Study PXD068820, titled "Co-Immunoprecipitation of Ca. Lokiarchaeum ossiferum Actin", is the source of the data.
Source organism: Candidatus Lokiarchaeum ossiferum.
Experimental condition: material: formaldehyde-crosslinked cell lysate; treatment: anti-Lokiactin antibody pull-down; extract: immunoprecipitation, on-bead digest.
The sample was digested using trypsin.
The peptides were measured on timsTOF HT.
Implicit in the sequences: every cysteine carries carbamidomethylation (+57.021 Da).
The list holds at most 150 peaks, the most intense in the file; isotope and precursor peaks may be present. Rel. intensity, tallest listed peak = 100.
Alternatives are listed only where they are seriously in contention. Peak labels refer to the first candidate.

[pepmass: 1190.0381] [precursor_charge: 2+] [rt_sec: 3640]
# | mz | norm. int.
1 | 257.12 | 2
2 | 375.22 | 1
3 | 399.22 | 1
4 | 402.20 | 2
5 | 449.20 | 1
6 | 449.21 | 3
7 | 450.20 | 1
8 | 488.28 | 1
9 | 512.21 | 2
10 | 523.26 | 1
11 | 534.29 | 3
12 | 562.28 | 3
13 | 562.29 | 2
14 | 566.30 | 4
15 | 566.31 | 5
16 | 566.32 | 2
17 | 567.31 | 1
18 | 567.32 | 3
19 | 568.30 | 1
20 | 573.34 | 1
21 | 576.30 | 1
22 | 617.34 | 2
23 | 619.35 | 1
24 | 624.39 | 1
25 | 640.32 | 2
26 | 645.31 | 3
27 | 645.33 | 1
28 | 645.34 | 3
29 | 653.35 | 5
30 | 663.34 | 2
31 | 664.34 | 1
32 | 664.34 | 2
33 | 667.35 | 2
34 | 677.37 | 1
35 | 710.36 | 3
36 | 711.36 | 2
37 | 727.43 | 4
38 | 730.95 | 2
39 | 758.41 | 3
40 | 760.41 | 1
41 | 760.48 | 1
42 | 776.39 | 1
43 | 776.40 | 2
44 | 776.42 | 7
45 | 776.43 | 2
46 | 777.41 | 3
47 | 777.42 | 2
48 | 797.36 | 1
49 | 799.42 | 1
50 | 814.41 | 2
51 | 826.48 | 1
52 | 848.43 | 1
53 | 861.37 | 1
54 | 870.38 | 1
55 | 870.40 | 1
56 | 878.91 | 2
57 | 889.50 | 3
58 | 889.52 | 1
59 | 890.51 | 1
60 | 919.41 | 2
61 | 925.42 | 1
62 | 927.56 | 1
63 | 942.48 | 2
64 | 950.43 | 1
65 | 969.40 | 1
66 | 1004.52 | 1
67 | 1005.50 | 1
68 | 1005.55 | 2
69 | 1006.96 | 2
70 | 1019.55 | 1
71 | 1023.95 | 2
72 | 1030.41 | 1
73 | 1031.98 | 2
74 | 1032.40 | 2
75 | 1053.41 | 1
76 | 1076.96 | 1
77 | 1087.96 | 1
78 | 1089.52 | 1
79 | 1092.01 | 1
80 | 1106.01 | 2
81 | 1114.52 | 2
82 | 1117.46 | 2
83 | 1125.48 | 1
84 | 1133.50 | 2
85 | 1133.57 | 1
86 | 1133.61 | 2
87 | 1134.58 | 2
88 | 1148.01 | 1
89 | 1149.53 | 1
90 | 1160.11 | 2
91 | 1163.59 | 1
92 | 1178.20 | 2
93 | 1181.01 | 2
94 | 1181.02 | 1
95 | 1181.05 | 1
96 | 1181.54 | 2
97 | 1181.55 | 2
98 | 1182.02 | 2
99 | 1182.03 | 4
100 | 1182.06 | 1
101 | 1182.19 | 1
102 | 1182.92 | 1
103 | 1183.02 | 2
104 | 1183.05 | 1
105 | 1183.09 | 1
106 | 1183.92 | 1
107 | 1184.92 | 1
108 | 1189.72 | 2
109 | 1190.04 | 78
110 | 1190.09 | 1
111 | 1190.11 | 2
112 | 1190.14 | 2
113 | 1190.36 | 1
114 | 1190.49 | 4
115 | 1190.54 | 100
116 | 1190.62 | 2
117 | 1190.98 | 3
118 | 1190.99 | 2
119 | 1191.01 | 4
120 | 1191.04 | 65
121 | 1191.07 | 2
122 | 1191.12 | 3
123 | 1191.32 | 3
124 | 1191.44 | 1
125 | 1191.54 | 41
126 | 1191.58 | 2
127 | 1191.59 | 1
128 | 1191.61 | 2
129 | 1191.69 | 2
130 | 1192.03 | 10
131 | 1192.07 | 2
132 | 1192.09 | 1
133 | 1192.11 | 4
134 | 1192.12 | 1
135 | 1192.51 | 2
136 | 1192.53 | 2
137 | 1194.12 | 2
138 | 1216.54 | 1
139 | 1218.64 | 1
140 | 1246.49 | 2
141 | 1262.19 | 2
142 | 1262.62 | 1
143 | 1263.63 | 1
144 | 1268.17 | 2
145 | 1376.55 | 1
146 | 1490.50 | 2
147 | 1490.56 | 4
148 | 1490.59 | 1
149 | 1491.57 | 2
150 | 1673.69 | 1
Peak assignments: 566.30 [y4], 653.35 [y5], 710.36 [y6], 870.40 [y7], 1030.41 [y8], 1117.46 [y9], 1246.49 [y10], 1490.56 [y12], 1133.50 [y19 2+], 449.20 [b4], 562.28 [b5], 663.34 [b6], 776.42 [b7], 889.50 [b8], 1004.52 [b9], 1133.57 [b10], 1262.62 [b11], 645.33 [b6-H2O], 758.41 [b7-H2O], 534.29 [a5], 1181.02 [p-H2O 2+], 1190.04 [p 2+], 567.31 [y4 M+1], 777.42 [b7 M+1], 890.51 [b8 M+1], 1263.63 [b11 M+1], 1491.57 [y12 M+1]
Peptide candidates:
1. IGYDITILDEESCCGSPFFR	confident, 99%
PTMs: only the fixed ones
Mass error: +2.4 ppm
Share of listed intensity explained: 24%
Bonds covered: 14 of 19
Source protein: Dihydromethanophenazine:CoB--CoM heterodisulfide reductase subunit D (NEF87_004857, A0ABY6HYH4)
Species: Candidatus Lokiarchaeum
Neutral mass: 2378.062 Da
Order taken from the database: G2-D4, P17-R20